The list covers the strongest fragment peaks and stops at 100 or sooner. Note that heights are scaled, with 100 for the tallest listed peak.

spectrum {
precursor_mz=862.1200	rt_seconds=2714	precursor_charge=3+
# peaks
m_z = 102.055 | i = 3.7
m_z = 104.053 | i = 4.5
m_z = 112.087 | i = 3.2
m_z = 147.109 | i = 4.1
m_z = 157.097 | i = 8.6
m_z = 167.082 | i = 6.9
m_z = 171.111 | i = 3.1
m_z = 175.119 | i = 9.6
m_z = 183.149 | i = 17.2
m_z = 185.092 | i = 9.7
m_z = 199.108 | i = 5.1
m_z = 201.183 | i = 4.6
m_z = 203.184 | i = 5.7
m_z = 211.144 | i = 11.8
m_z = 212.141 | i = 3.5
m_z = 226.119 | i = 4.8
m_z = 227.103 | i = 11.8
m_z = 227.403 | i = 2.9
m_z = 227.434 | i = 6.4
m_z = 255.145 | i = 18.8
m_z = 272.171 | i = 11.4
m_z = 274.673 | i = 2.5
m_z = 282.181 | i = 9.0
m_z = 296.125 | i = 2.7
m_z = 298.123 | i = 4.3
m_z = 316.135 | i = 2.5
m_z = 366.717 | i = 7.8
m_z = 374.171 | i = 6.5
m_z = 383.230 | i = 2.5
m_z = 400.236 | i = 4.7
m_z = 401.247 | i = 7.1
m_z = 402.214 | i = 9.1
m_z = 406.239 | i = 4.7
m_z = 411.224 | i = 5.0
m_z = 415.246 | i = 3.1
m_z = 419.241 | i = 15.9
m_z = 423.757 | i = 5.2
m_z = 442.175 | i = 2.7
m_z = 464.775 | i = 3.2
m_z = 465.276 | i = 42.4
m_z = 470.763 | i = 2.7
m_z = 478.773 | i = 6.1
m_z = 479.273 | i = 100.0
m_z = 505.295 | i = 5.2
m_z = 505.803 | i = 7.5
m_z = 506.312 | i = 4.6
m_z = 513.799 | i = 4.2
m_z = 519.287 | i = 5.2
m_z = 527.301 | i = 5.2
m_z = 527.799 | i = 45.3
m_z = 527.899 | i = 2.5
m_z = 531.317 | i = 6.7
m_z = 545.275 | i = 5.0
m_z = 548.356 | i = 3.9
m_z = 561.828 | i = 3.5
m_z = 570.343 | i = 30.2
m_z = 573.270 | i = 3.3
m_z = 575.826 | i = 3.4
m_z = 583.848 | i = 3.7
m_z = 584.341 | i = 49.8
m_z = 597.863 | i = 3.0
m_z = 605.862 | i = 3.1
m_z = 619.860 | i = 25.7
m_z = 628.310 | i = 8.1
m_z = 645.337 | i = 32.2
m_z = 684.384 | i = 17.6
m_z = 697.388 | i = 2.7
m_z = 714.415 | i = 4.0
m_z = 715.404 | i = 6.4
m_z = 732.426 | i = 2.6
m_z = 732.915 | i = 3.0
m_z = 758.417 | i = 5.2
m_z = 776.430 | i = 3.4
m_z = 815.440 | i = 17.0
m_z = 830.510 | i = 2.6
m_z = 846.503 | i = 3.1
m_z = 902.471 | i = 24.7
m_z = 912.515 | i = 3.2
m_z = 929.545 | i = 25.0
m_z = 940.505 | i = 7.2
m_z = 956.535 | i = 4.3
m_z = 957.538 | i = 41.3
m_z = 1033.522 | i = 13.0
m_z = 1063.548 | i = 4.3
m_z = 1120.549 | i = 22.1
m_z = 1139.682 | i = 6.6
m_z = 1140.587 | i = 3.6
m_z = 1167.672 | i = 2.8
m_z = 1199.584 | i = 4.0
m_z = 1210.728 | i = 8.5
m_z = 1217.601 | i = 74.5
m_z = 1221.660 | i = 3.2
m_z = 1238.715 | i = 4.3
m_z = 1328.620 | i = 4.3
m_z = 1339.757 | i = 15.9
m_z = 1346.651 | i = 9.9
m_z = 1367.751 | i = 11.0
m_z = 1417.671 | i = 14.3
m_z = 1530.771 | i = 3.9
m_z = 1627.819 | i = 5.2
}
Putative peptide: [iTRAQ8plex]-SRPSPQPLAEPSMSGLPEFPR
Match probability: 99%
Could also be: nothing close
PTMs: an iTRAQ 8-plex tag on the N-terminus | Molecular formula: C107[13C]7H182N31[15N]O34S | Theoretical neutral mass: 2583.3422 Da | Explained intensity: 80% | Bonds covered: 17 of 20 | Observed mass: 2583.338 Da | Residues the ladder does not order: S1-R2, P3-S4, P17-E18
Peaks accounted for: 479.273: b6++ | 1217.601: y11 | 584.341: b8++ | 527.799: b7++ | 957.538: b6 | 645.337: y5 | 619.860: b9++ | 929.545: a6 | 902.471: y8 | 1120.549: y10 | 255.145: y2-NH3 | 684.384: b10++ | 183.149: int(PL-CO) | 815.440: y7 | 419.241: y3 | 1339.757: a10 | 1417.671: y13 | 1033.522: y9 | 211.144: int(PL) | 227.103: int(EP) | 272.171: y2 | 1367.751: b10 | 1346.651: y12 | 185.092: int(PS) | 175.119: y1 | 402.214: y3-NH3 | 282.181: int(PLA) | 157.097: int(PS-CO) | 1210.728: a9 | 628.310: y5-NH3 | 366.717: b4++ | 940.505: b6-NH3 | 167.082: int(PS-H2O) | 531.317: b2-NH3 | 1139.682: a8 | 374.171: int(PEF) | 715.404: b4-NH3 | 758.417: y6 | 519.287: b7-NH3++ | 1627.819: y15 | 199.108: int(EP-CO) | 411.224: int(PLAE) | 226.119: int(PQ) | 406.239: b5-H2O++ | 104.053: Imm-M | 298.123: int(PSM-H2O) | 1238.715: b9 | 1328.620: y12-H2O | 714.415: b4-H2O | 1199.584: y11-H2O | 1530.771: y14 | 548.356: b2 | 102.055: Imm-E | 575.826: b8-NH3++ | 776.430: b12++ | 573.270: int(PSMSGL) | 112.087: Imm-R-NH3 | 415.246: b5++ | 171.111: int(GL) | 732.915: b11++ | 1167.672: b8 | 470.763: b6-NH3++ | 732.426: b4 | 274.673: b2++ | 316.135: int(PSM)

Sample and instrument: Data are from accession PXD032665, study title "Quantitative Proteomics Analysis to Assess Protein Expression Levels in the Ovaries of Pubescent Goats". Organism(s): Capra hircus. Sample conditions: strain: Anhui white goat; material: ovary; itraq mix: prepubertal and pubertal ovaries. Digestion protease: trypsin. Measured on Q Exactive HF.